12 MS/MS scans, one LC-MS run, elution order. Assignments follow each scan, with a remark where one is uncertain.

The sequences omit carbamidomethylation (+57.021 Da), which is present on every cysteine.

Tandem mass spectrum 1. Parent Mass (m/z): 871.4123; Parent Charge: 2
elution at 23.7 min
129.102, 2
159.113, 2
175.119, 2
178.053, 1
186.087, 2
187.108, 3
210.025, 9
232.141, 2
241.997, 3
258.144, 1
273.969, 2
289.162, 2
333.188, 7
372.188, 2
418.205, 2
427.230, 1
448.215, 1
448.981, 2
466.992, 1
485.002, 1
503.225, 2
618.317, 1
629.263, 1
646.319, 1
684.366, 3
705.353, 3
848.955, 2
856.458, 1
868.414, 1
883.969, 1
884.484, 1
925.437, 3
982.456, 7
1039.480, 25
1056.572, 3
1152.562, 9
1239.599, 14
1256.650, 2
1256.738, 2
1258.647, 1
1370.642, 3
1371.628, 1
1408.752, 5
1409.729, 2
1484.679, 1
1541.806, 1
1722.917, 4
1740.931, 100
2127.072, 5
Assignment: SVANMSLGGGYSSVE[+14.0157]NR 0.45
Neutral mass: 1740.810 Da
Assigned peaks: 175.12: y1, 289.16: y2, 618.32: y5, 705.35: y6, 868.41: y7, 925.44: y8, 982.46: y9, 1039.48: y10, 1152.56: y11, 1239.60: y12, 1370.64: y13, 1484.68: y14, 187.11: b2, 258.14: b3, 372.19: b4, 503.23: b5, 159.11: a2

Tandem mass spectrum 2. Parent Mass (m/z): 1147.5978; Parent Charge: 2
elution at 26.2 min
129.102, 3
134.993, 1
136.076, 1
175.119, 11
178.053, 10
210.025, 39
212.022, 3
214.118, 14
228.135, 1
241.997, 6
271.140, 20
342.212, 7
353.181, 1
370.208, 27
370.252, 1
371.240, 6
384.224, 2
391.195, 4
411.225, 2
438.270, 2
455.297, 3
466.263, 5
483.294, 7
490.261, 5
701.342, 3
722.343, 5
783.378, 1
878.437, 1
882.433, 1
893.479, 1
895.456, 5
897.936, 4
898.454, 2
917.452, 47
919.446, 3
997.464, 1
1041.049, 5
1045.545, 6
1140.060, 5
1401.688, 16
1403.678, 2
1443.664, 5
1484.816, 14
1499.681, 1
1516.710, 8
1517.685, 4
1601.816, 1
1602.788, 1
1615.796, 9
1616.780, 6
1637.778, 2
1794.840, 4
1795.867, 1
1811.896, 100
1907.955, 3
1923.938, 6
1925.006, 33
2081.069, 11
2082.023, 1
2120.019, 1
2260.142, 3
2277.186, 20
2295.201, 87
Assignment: NVGVLPVVDNNQKPCGIVTDR 0.99
Explained intensity: 58%
Cleavages seen: 12 of 20
From protein: CBS domain containing protein (ACA1_246090, L8GMN2)
Protein's organism: Acanthamoeba castellanii
Neutral mass: 2293.181 Da
Assigned peaks: 175.12: y1, 391.20: y3, 490.26: y4, 917.45: y8, 1045.55: y9, 1401.69: y12, 701.34: y12^2, 1516.71: y13, 1615.80: y14, 1811.90: y16, 1925.01: y17, 2081.07: y19, 1041.05: y19^2, 214.12: b2, 271.14: b3, 370.21: b4, 483.29: b5, 1499.68: y13-17, 897.94: y16-17^2, 1907.96: y17-17, 353.18: b4-17, 466.26: b5-17, 342.21: a4, 455.30: a5, 411.23: internal-PVVD

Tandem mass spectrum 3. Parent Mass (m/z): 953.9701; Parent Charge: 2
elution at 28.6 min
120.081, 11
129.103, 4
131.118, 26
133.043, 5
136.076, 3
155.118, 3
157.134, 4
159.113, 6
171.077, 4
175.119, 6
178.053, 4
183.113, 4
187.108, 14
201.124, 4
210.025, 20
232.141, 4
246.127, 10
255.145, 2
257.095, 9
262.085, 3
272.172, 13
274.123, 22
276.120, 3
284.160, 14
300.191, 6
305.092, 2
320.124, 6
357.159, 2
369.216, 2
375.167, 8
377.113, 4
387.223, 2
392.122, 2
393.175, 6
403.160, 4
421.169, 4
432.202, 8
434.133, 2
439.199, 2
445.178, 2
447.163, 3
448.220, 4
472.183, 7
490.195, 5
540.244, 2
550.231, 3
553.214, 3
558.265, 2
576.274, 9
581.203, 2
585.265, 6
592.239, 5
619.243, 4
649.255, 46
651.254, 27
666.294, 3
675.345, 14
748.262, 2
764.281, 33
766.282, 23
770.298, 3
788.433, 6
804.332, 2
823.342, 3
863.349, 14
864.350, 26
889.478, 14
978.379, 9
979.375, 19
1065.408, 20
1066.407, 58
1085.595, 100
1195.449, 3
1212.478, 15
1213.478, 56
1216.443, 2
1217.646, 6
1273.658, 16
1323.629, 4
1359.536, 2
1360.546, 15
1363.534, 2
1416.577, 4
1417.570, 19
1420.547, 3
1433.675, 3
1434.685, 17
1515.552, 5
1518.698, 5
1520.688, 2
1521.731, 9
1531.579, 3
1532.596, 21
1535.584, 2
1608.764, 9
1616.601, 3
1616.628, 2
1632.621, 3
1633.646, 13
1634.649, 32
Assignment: SVLSSCGMPVTIVQSEGR 0.99
Explained intensity: 22%
Cleavages seen: 13 of 17
From protein: Cyst specific protein CSP 21, putative (ACA1_075240, L8HFK9)
Protein's organism: Acanthamoeba castellanii
Neutral mass: 1905.926 Da
Assigned peaks: 175.12: y1, 232.14: y2, 448.22: y4, 576.27: y5, 675.35: y6, 788.43: y7, 889.48: y8, 1085.60: y10, 1273.66: y12, 1433.68: y13, 187.11: b2, 300.19: b3, 387.22: b4, 558.27: y5-18, 369.22: b4-18, 804.33: b8-18, 159.11: a2, 305.09: internal-SCG, 392.12: internal-SSCG, 133.04: Imm-C(cam)

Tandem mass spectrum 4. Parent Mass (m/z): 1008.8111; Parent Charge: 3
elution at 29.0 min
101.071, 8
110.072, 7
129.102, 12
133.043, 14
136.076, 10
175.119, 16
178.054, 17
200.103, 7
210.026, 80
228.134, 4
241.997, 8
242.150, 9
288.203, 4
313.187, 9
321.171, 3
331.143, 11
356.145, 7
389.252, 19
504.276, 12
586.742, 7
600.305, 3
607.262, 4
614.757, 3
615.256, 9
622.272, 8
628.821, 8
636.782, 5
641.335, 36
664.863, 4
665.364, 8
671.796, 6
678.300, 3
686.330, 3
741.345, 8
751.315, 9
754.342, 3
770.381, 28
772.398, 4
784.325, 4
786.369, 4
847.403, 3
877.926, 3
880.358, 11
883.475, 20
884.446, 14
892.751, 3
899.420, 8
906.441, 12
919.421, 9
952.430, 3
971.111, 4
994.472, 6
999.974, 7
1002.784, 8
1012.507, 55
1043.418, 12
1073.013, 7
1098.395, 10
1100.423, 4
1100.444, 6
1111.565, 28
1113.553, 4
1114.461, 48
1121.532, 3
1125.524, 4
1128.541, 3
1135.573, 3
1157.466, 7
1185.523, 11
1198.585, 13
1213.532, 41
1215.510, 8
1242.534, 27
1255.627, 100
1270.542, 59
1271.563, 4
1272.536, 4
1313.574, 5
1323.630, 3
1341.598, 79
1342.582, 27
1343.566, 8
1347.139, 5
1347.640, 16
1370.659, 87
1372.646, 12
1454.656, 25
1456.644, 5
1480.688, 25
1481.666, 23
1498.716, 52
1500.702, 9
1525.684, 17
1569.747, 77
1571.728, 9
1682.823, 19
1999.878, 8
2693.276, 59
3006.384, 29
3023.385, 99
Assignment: IGCPGHEEYAVGALAQDGSVELEHDTLR selected as M+1 0.99
Explained intensity: 65%
Cleavages seen: 23 of 27
From protein: Phosphoribosyltransferase domain-containing protein (ACA1_183300, L8HAD1)
Protein's organism: Acanthamoeba castellanii
Neutral mass: 3023.411 Da (M+1 peak)
Assigned peaks: 175.12: y1, 288.20: y2, 389.25: y3, 504.28: y4, 641.34: y5, 321.17: y5^2, 770.38: y6, 883.48: y7, 1012.51: y8, 1111.57: y9, 1198.59: y10, 1255.63: y11, 1370.66: y12, 1498.72: y13, 1569.75: y14, 1682.82: y15, 2693.28: y25, 1347.14: y25^2, 331.14: b3, 622.27: b6, 751.32: b7, 880.36: b8, 1043.42: b9, 1114.46: b10, 1213.53: b11, 607.26: b11^2, 1270.54: b12, 1341.60: b13, 1454.66: b14, 1525.68: b15, 1480.69: y13-18, 1481.67: y13-17, 741.35: y13-17^2, 1128.54: y21-17^2, 754.34: b15-18^2, 1002.78: parent-17^3, 200.10: internal-AQ, 228.13: internal-AVG, 242.15: internal-GAL, 313.19: internal-LAQ, 101.07: Imm-Q, 110.07: Imm-H, 133.04: Imm-C(cam), 136.08: Imm-Y, 1347.64: y25^2 iso1

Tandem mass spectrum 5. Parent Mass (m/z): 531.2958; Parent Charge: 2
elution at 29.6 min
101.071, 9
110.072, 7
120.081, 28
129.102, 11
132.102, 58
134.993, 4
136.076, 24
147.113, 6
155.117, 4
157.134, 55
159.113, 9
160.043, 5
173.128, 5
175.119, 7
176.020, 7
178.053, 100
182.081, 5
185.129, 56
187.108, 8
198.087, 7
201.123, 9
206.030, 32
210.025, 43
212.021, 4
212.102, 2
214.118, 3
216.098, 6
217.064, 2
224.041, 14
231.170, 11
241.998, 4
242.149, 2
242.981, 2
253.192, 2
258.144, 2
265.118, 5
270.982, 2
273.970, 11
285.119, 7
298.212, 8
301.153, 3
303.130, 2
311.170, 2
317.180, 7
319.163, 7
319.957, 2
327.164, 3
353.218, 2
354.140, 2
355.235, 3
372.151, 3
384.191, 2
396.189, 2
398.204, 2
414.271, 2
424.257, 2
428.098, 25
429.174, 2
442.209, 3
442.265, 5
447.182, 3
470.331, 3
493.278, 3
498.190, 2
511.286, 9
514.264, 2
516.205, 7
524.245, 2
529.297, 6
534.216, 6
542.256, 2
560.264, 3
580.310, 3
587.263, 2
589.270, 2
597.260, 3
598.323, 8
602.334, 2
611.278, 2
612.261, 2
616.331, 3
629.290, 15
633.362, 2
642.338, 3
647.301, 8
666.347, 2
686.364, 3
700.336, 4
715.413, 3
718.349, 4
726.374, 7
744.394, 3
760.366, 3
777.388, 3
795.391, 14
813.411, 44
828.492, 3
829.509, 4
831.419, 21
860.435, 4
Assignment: AIIGSSSQSVL 0.99
Explained intensity: 37%
Cleavages seen: 9 of 10
From protein: Cyst specific protein CSP 21, putative (ACA1_075240, L8HFK9)
Protein's organism: Acanthamoeba castellanii
Neutral mass: 1060.577 Da
Assigned peaks: 132.10: y1, 231.17: y2, 185.13: b2, 298.21: b3, 355.24: b4, 442.27: b5, 529.30: b6, 616.33: b7, 744.39: b8, 831.42: b9, 860.44: y9-17, 424.26: b5-18, 511.29: b6-18, 598.32: b7-18, 726.37: b8-18, 813.41: b9-18, 157.13: a2, 414.27: a5, 258.14: internal-IGS, 285.12: internal-SSQ-18, 303.13: internal-SSQ, 101.07: Imm-Q

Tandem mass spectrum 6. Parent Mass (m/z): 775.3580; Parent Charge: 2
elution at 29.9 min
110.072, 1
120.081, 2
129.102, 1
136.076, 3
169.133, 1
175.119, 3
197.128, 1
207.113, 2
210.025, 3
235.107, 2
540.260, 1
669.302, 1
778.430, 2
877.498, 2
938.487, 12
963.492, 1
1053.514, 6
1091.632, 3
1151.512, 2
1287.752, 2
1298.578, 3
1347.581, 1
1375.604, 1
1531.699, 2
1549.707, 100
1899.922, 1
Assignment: no confident match
Neutral mass: 1548.701 Da

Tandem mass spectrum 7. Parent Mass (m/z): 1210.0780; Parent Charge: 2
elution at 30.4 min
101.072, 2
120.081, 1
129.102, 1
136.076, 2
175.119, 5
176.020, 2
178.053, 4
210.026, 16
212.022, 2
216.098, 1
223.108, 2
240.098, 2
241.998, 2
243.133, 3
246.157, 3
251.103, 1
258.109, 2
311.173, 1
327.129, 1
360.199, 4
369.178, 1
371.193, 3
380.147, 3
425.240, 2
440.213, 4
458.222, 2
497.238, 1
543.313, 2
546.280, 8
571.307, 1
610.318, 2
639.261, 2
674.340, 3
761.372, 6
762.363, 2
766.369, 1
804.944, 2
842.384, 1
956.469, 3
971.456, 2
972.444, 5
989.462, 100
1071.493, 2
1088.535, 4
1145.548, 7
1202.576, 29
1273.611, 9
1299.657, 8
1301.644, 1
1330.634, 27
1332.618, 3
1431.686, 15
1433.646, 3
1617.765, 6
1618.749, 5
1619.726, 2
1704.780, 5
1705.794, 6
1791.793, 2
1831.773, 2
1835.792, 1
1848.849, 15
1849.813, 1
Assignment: IEQSLGSAWN[+0.9840]GAGGVPMSQWNAR selected as M+2 0.55 or IEQSLGSAWNGAGGVPMSQWNAR selected as M+3 0.35
From protein: Carbohydrate binding domain cbm49 protein (ACA1_245650, L8GK98)
Protein's organism: Acanthamoeba castellanii
Neutral mass: 2418.141 Da (M+2 peak)
Assigned peaks (first sequence): 175.12: y1, 246.16: y2, 360.20: y3, 546.28: y4, 674.34: y5, 761.37: y6, 989.46: y8, 1088.54: y9, 1145.55: y10, 1202.58: y11, 1273.61: y12, 1330.63: y13, 243.13: b2, 371.19: b3, 458.22: b4, 571.31: b5, 971.46: y8-18, 972.44: y8-17, 440.21: b4-18, 610.32: b6-18, 543.31: a5, 216.10: internal-QS, 240.10: internal-EQ-18, 258.11: internal-EQ, 311.17: internal-GGVP, 101.07: Imm-Q

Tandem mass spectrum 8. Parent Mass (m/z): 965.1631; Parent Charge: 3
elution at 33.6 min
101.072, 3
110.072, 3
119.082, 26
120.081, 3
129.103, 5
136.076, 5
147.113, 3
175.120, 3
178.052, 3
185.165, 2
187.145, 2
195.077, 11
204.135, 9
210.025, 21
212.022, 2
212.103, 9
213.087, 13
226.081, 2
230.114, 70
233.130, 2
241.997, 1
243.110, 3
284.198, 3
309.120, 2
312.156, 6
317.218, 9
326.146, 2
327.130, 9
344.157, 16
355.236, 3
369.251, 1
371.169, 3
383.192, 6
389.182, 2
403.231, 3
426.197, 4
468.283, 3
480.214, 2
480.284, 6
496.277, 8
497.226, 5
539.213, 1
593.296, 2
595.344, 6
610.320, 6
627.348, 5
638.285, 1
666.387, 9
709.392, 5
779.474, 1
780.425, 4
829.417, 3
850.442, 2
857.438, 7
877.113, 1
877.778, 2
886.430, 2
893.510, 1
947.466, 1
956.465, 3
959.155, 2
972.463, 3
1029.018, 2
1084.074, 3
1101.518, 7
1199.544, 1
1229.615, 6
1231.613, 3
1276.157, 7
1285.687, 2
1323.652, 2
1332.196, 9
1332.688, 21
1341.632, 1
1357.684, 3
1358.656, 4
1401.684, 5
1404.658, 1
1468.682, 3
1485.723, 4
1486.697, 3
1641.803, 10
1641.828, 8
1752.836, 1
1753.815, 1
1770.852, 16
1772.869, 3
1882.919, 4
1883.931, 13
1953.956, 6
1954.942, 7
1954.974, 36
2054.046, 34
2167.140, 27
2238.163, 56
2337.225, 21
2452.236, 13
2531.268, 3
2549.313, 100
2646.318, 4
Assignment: TQNPDVALVAIEGVQQKEDTEFYLGK selected as M+1 0.99
Explained intensity: 76%
Cleavages seen: 22 of 25
From protein: Ribosomal protein L35Ae, putative (ACA1_038130, L8GLP8)
Protein's organism: Acanthamoeba castellanii
Neutral mass: 2892.467 Da (M+1 peak)
Assigned peaks: 147.11: y1, 204.14: y2, 317.22: y3, 480.28: y4, 627.35: y5, 857.44: y7, 972.46: y8, 1101.52: y9, 1229.62: y10, 1357.68: y11, 1485.72: y12, 1641.80: y14, 1770.85: y15, 1883.93: y16, 1954.97: y17, 2054.05: y18, 2167.14: y19, 1084.07: y19^2, 2238.16: y20, 2337.23: y21, 2452.24: y22, 2549.31: y23, 850.44: y23^3, 1332.20: y24^2, 230.11: b2, 344.16: b3, 129.10: y1-18, 610.32: y5-17, 1468.68: y12-17, 1752.84: y15-18, 1753.82: y15-17, 2531.27: y23-18, 2646.32: y24-17, 1323.65: y24-17^2, 212.10: b2-18, 213.09: b2-17, 326.15: b3-18, 327.13: b3-17, 539.21: b5-17, 638.29: b6-17, 959.16: parent-17^3, 243.11: internal-QN, 284.20: internal-VAL, 312.16: internal-PDV, 355.24: internal-ALVA, 383.19: internal-PDVA, 426.20: internal-NPDV, 496.28: internal-PDVAL, 595.34: internal-PDVALV, 101.07: Imm-Q, 120.08: Imm-F, 136.08: Imm-Y, 1332.69: y24^2 iso1

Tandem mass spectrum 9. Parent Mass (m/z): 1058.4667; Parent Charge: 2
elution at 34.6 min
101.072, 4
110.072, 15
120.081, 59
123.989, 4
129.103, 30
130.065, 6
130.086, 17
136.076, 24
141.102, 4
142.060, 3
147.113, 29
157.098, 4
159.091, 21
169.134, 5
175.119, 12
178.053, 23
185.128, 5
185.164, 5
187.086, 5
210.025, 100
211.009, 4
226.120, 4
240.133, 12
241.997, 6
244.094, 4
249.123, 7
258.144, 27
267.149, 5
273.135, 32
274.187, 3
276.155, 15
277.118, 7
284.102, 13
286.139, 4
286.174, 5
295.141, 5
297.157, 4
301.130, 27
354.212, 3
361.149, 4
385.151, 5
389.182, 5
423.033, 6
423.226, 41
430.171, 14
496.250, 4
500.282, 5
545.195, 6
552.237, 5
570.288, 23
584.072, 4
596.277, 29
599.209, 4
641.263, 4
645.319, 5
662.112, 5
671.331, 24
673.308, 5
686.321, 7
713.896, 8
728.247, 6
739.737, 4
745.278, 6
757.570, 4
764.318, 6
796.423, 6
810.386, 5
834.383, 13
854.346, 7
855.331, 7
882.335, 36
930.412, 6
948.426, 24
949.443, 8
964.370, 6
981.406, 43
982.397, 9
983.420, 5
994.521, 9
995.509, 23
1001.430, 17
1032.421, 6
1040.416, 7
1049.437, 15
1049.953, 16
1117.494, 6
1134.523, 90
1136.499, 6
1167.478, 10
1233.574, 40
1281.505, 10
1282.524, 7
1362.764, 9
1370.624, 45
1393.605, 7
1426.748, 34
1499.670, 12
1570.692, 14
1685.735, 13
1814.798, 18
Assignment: NWEDAEHVWNYTFFEK selected as M+1 0.99
Explained intensity: 57%
Cleavages seen: 14 of 15
From protein: Actin-related protein 2 (ACA1_074650, L8HGQ4)
Protein's organism: Acanthamoeba castellanii
Neutral mass: 2114.919 Da (M+1 peak)
Assigned peaks: 147.11: y1, 276.16: y2, 423.23: y3, 570.29: y4, 671.33: y5, 1134.52: y8, 1233.57: y9, 1499.67: y11, 1685.74: y13, 1814.80: y14, 301.13: b2, 430.17: b3, 545.20: b4, 745.28: b6, 882.34: b7, 981.41: b8, 1167.48: b9, 1281.51: b10, 641.26: b10^2, 129.10: y1-18, 130.09: y1-17, 258.14: y2-18, 1117.49: y8-17, 834.38: y13-18^2, 284.10: b2-17, 599.21: b5-17, 728.25: b6-17, 964.37: b8-17, 764.32: b12-18^2, 273.14: a2, 854.35: a7, 1049.44: parent-17^2, 249.12: internal-TF, 267.15: internal-FF-28, 277.12: internal-FE, 295.14: internal-FF, 110.07: Imm-H, 120.08: Imm-F, 136.08: Imm-Y, 159.09: Imm-W

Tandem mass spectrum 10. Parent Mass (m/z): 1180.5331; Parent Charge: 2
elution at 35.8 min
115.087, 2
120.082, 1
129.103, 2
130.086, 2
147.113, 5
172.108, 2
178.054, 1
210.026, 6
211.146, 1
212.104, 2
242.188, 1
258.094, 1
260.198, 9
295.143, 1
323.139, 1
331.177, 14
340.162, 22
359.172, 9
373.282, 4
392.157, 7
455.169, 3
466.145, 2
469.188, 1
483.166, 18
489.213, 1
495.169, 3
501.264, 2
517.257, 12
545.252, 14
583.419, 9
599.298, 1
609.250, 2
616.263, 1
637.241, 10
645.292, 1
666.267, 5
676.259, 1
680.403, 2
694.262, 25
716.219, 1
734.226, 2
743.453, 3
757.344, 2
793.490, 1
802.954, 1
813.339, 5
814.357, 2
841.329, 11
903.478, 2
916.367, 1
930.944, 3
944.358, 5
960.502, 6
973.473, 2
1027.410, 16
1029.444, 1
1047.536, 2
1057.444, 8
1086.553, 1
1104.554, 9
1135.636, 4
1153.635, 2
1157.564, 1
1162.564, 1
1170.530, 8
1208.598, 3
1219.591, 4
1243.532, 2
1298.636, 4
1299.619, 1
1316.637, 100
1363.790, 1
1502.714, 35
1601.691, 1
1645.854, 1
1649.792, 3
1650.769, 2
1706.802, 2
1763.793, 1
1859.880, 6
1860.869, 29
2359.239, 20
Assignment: QGGPCPGGFWPDGSGCCPLIIK 0.99
Explained intensity: 70%
Cleavages seen: 16 of 21
From protein: IgA-specific serine endopeptidase (ACA1_188350, L8GSH0)
Protein's organism: Acanthamoeba castellanii
Neutral mass: 2359.052 Da
Assigned peaks: 147.11: y1, 260.20: y2, 373.28: y3, 583.42: y5, 743.45: y6, 903.48: y7, 960.50: y8, 1047.54: y9, 1104.55: y10, 1219.59: y11, 1316.64: y12, 1502.71: y13, 1649.79: y14, 1706.80: y15, 1860.87: y17, 930.94: y17^2, 340.16: b4, 129.10: y1-18, 130.09: y1-17, 242.19: y2-18, 1086.55: y10-18, 1298.64: y12-18, 1299.62: y12-17, 323.14: b4-17, 483.17: b5-17, 637.24: b7-17, 694.26: b8-17, 841.33: b9-17, 1027.41: b10-17, 211.15: internal-PL, 212.10: internal-GGP, 359.17: internal-PGGF, 469.19: internal-PCPGG, 545.25: internal-PGGFW, 120.08: Imm-F

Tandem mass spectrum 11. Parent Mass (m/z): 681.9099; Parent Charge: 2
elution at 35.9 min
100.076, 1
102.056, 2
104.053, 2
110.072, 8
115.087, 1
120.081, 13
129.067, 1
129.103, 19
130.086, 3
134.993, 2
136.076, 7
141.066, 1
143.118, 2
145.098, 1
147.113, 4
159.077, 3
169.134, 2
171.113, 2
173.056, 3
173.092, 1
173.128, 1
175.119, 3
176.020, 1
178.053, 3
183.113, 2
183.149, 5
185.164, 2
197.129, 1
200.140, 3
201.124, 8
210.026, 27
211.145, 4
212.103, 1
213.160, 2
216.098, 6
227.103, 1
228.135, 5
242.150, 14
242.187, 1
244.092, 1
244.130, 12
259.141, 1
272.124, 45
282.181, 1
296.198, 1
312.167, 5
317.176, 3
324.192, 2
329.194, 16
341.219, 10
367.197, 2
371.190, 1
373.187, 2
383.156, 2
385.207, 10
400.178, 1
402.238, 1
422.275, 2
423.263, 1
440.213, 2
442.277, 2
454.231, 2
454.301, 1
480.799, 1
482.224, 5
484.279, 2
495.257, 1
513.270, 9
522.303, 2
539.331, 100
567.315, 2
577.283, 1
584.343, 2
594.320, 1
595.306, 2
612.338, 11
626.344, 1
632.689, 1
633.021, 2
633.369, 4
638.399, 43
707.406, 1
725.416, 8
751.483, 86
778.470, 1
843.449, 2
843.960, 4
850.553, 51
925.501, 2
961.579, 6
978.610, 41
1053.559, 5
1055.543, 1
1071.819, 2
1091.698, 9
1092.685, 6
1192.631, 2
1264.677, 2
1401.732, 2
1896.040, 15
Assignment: DGVLQVLVPLPGR 0.75
Neutral mass: 1361.805 Da
Assigned peaks: 175.12: y1, 329.19: y3, 442.28: y4, 539.33: y5, 638.40: y6, 751.48: y7, 850.55: y8, 978.61: y9, 1091.70: y10, 173.06: b2, 272.12: b3, 385.21: b4, 513.27: b5, 612.34: b6, 725.42: b7, 312.17: y3-17, 522.30: y5-17, 961.58: y9-17, 367.20: b4-18, 495.26: b5-18, 594.32: b6-18, 595.31: b6-17, 707.41: b7-18, 244.13: a3, 584.34: a6, 169.13: internal-VP-28, 183.15: internal-PL-28, 185.16: internal-VL-28, 197.13: internal-VP, 200.14: internal-QV-28, 211.15: internal-PL, 213.16: internal-VL, 228.14: internal-QV, 242.15: internal-LQ, 341.22: internal-VLQ, 454.30: internal-LQVL

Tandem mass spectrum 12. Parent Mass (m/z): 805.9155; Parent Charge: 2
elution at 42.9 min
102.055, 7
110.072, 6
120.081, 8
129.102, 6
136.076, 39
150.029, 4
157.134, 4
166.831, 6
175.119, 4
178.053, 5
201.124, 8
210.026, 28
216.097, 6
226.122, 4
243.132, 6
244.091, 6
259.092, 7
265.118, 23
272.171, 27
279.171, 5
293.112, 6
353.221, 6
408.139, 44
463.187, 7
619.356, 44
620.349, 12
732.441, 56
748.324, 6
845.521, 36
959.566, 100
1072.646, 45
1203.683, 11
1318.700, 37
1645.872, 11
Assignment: YEDMLNLISFLPR 0.99
Explained intensity: 79%
Cleavages seen: 9 of 12
From protein: Citrate synthase (ACA1_183620, L8HAH1)
Protein's organism: Acanthamoeba castellanii
Neutral mass: 1609.816 Da
Assigned peaks: 175.12: y1, 272.17: y2, 619.36: y5, 732.44: y6, 845.52: y7, 959.57: y8, 1072.65: y9, 1203.68: y10, 1318.70: y11, 293.11: b2, 408.14: b3, 265.12: a2, 201.12: internal-IS, 102.06: Imm-E, 120.08: Imm-F, 136.08: Imm-Y

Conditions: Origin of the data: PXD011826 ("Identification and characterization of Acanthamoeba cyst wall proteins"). Taxonomy: Acanthamoeba castellanii str. Neff. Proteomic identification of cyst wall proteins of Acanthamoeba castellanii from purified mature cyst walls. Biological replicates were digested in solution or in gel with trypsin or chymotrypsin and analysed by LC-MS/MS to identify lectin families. Cysts bead-beaten, cyst walls purified on Percoll gradient and membrane filtration, reduced, alkylated, trypsin or chymotrypsin digestion; C18 nanoUPLC, 2-40% ACN gradient 40 or 90 min, Q Exactive or Q Exactive HF, data-dependent. The sample: strain: Neff; material: purified mature cyst walls. The enzyme used for digestion was trypsin.